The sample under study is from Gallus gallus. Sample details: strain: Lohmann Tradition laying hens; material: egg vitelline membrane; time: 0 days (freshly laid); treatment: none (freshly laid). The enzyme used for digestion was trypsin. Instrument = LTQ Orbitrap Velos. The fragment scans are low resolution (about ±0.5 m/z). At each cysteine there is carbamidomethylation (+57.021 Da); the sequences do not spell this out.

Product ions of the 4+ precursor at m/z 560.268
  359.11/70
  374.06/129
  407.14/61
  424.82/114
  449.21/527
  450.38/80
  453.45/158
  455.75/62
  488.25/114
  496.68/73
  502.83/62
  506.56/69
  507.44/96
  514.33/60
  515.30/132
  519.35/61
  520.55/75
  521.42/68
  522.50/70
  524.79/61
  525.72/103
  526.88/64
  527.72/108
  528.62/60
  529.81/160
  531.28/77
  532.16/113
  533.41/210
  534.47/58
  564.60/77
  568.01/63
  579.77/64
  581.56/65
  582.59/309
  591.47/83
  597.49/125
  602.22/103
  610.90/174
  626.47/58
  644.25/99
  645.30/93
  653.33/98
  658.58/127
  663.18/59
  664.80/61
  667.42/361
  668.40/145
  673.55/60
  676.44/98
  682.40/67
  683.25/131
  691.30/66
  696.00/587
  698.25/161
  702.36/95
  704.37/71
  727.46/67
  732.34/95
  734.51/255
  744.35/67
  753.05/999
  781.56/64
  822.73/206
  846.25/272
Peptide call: none found
Neutral mass: 2237.043 Da